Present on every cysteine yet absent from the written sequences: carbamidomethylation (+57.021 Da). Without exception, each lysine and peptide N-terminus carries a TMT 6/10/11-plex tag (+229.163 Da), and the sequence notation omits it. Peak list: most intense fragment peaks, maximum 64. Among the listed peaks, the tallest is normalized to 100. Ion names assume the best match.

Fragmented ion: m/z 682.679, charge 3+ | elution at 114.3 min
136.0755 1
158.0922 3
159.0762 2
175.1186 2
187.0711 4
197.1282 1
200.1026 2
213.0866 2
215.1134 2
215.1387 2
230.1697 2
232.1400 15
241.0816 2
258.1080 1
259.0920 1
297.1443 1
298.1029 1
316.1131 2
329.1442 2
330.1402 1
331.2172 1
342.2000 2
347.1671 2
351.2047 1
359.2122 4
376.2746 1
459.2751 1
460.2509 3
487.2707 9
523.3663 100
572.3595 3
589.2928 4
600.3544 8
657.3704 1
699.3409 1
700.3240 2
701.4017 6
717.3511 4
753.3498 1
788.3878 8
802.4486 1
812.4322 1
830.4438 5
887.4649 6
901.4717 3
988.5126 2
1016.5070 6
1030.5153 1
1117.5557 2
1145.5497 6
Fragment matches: {"y1": 175.1186, "y2": 232.1400, "y3": 347.1671, "y4": 460.2509, "y5": 589.2928, "y6": 717.3511, "y7": 788.3878, "y8": 901.4717, "y9": 1030.5153, "b1": 359.2122, "b2": 487.2707, "b3": 600.3544, "b4": 701.4017, "b5": 830.4438, "b6": 887.4649, "b7": 1016.5070, "b8": 1145.5497, "y1-NH3": 158.0922, "y2-NH3": 215.1134, "y3-NH3": 330.1402, "y6-H2O": 699.3409, "y6-NH3": 700.3240, "b5-H2O": 812.4322, "a1": 331.2172, "a2": 459.2751, "a3": 572.3595, "a5": 802.4486, "a7": 988.5126, "a8": 1117.5557, "internal-EG-CO": 159.0762, "internal-EG": 187.0711, "internal-LT-H2O": 197.1282, "internal-AQ": 200.1026, "internal-LT": 215.1387, "internal-EE-H2O": 241.0816, "internal-QE": 258.1080, "internal-EE": 259.0920, "internal-EGE-H2O": 298.1029, "internal-EGE": 316.1131, "internal-AQE": 329.1442, "intact tag": 230.1697}
Best candidate: EQLTEGEEIAQEIDGR (confidence 99%)
Mods: only the fixed ones; Molecular formula: C82[13C]4H141N22[15N]O34; Explained intensity: 55%; Bond coverage: 15 of 15; Protein match: Rho GTPase-activating protein 35 (ARHGAP35, Q9NRY4); Position in protein: 903-918; Organism: Homo sapiens; Precursor neutral mass: 2045.015 Da; Stretches of unproven order: none

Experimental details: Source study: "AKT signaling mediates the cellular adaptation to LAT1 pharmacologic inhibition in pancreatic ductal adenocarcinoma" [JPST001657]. The origin of the sample is Homo sapiens. For digestion, trypsin was used. Analysis was carried out on Q Exactive.